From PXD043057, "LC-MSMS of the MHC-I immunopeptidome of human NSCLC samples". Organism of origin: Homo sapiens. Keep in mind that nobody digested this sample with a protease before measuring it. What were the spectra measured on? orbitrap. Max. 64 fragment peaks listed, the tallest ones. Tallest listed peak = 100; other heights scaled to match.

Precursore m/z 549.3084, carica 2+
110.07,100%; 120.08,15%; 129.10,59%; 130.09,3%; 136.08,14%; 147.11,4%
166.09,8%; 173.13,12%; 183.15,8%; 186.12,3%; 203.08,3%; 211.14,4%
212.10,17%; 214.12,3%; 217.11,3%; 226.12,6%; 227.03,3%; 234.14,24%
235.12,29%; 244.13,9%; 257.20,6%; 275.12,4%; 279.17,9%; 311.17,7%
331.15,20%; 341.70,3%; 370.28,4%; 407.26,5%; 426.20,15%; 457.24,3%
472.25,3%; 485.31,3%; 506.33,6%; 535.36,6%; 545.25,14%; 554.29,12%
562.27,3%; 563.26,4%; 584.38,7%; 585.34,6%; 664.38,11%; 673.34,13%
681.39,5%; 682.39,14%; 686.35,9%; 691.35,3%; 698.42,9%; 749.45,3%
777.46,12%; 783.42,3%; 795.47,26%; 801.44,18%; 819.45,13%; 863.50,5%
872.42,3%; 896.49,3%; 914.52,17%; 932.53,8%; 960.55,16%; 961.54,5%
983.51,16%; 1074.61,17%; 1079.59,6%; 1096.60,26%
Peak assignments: 166.09 (y1 +F), 279.17 (y2 +L), 407.26 (y3 +K), 535.36 (y4 +K), 749.45 (y6 +VD), 863.50 (y7 +N), 960.55 (y8 +P), 235.12 (b2 +HP), 563.26 (b5 +NVD), 691.35 (b6 +K), 819.45 (b7 +K), 932.53 (b8 +L), 217.11 (b2-H2O), 331.15 (b3-H2O), 545.25 (b5-H2O), 673.34 (b6-H2O), 801.44 (b7-H2O), 914.52 (b8-H2O), 186.12 (internal NV-CO), 212.10 (internal PN), 214.12 (internal NV), 244.13 (internal DK), 257.20 (internal KK), 311.17 (internal PNV), 370.28 (internal KKL), 426.20 (internal PNVD), 457.24 (internal NVDK), 485.31 (internal DKKL), 554.29 (internal PNVDK), 682.39 (internal PNVDKK), 110.07 (H immonium), 120.08 (F immonium)
Interpretation: HPNVDKKLF
Confidence: 99%
Molecular formula: C51H80N14O13
Theoretical neutral mass: 1096.6029 Da
Precursor mass error: -0.6 ppm
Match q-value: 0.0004
Measured neutral mass: 1096.602 Da